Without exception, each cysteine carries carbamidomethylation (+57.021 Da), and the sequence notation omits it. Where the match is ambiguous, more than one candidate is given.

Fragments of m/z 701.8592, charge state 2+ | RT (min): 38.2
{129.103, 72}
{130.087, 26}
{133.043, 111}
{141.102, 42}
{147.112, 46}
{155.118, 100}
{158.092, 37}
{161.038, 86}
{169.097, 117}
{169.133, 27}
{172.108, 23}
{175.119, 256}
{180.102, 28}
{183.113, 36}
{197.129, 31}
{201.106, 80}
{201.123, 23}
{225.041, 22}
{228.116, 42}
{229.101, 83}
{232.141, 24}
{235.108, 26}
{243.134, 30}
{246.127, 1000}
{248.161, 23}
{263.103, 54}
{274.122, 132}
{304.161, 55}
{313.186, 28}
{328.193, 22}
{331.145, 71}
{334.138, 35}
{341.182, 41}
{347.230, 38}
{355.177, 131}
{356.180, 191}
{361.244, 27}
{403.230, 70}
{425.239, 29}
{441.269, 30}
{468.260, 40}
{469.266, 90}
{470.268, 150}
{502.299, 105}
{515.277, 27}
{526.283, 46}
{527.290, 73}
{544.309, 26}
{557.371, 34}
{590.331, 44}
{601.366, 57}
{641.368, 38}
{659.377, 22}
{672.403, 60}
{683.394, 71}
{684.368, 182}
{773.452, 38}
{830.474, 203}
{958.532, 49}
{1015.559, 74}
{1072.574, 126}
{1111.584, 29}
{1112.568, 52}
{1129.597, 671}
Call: CIGGGQGTAVVVER
Confidence: near certain
Modifications: only the fixed ones
Molecular formula: C57H99N19O20S
Calculated mass: 1401.7034 Da
Precursor mass error: +0.3 ppm
Matched intensity: 57%
Cleavages seen: 12 of 13
Neutral mass: 1401.704 Da
Cleavage: one end was not made by the enzyme
Assignments: 175.119: y1 | 304.161: y2 | 403.230: y3 | 502.299: y4 | 601.366: y5 | 672.403: y6 | 773.452: y7 | 830.474: y8 | 958.532: y9 | 1015.559: y10 | 1072.574: y11 | 1129.597: y12 | 274.122: b2 | 331.145: b3 | 158.092: y1-NH3 | 1111.584: y12-H2O | 1112.568: y12-NH3 | 133.043: a1 | 246.127: a2

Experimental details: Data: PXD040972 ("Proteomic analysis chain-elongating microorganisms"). Peptides were generated by digestion with trypsin. Instrument: Q Exactive, HCD.